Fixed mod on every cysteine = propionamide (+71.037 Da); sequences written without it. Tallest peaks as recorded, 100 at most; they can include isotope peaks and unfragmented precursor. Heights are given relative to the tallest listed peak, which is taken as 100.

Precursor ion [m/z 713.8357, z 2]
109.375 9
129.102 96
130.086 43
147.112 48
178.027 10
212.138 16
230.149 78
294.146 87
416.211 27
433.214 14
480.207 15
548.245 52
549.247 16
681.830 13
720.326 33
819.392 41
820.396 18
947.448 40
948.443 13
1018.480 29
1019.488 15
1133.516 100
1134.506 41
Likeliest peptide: RFEDATVQADM(+15.99)K
Est. probability: 99%
Modifications: oxidation on M11; Theoretical neutral mass: 1425.6558 Da; Precursor error: +0.7 ppm; Source protein: Heat shock 70 kDa protein cognate 4 (A0A8R2A5A3); Residues: 78-89; Taxon: Acyrthosiphon pisum
Peak assignments:
y1-H2O 129.102
y1-NH3 130.086
y1 147.112
y2-CH4SO 230.149
y2 294.146
y4-CH4SO 416.211
b3 433.214
y4 480.207
b4 548.245
b4 M+1 549.247
parent-CH4SO²⁺ 681.830
b6 720.326
b7 819.392
b7 M+1 820.396
b8 947.448
b8 M+1 948.443
b9 1018.480
b9 M+1 1019.488
b10 1133.516

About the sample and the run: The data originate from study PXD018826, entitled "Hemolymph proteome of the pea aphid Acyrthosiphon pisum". Species sampled: Acyrthosiphon pisum. Experimental condition: strain: LL01; material: hemolymph; extract: hemolymph supernatant, 2D gel spot, trypsin digest; fraction: 2D gel spot 7. enzyme=trypsin. Run on Q Exactive.